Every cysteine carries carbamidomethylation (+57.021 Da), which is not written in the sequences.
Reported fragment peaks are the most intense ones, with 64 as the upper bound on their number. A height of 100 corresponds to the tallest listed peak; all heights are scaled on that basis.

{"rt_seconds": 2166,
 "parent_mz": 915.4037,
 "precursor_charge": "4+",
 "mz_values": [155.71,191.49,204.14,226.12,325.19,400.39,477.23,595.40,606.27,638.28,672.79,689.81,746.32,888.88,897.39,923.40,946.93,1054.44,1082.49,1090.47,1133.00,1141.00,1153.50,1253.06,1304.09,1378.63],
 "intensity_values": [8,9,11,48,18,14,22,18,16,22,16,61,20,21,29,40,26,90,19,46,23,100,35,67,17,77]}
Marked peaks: y2 = 204.14; y5 = 477.23; y6 = 606.27; y9 = 923.40; y10 = 1054.44; y11 = 1153.50; y13 = 1378.63; y13++ = 689.81; b11++ = 638.28; b13++ = 746.32; b16++ = 897.39; b17++ = 946.93; b20++ = 1090.47; b21++ = 1141.00; b2-NH3 = 226.12; b12-H2O++ = 672.79; b16-NH3++ = 888.88; int. PQV = 325.19
Ranked matches:
* KNRDEEASMDVSESQSVSEATPQVMDTTETGDGK - 90%
Mods: none
Elemental formula: C144H236N42O65S2
Mass error: -1.0 ppm
Organism: Arabidopsis thaliana
Observed mass: 3657.586 Da
Order not fixed by the main ion series: K1-V11, S12-E13, S14-S16, S18-A20, P22-Q23, D26-T28, T30-D32, G33-K34

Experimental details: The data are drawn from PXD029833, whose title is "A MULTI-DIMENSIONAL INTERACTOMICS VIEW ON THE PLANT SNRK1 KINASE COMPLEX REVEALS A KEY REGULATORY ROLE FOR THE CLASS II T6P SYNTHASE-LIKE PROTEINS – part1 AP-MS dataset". Sampled organism(s): Arabidopsis thaliana. Digestion enzyme: trypsin.